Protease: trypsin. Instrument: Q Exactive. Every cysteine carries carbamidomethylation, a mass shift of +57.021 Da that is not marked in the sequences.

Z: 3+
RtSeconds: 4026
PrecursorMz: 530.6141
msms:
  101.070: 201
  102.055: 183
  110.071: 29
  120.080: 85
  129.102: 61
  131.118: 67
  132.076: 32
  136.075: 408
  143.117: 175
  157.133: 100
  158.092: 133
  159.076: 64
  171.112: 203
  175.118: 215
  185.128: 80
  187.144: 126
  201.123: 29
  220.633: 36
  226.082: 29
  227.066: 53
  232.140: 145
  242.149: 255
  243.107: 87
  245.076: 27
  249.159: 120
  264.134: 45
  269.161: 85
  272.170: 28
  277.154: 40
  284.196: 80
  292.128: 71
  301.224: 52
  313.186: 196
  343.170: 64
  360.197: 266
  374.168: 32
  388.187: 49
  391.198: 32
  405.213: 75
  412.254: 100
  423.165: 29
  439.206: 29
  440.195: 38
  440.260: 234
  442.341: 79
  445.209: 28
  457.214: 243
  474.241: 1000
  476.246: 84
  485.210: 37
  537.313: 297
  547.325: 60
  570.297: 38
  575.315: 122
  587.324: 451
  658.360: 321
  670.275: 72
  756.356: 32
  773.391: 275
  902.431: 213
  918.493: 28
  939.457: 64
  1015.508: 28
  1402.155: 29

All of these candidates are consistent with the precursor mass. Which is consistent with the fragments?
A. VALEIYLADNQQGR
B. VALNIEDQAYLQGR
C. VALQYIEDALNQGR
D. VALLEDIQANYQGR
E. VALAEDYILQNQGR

C
Matched b and y ions stand at 5 for A, 5 for B, 13 for C, 5 for D and 6 for E.

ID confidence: 0.99
Identified fragments: immonium Q at 101.070 | immonium E at 102.055 | immonium Y at 136.075 | a2 at 143.117 | int AL-CO at 157.133 | y1-NH3 at 158.092 | b2 at 171.112 | y1 at 175.118 | int AL at 185.128 | int ED-H2O at 227.066 | y2 at 232.140 | int LQ at 242.149 | int NQ at 243.107 | int ED at 245.076 | int YI-CO at 249.159 | int QY-CO at 264.134 | int YI at 277.154 | b3 at 284.196 | int QY at 292.128 | int ALQ at 313.186 | y3-NH3 at 343.170 | y3 at 360.197 | int LQY at 405.213 | b4 at 412.254 | y4-NH3 at 457.214 | y4 at 474.241 | int ALQY at 476.246 | a5 at 547.325 | y5-NH3 at 570.297 | b5 at 575.315 | y5 at 587.324 | y6 at 658.360 | y7-NH3 at 756.356 | y7 at 773.391 | y8 at 902.431 | y9 at 1015.508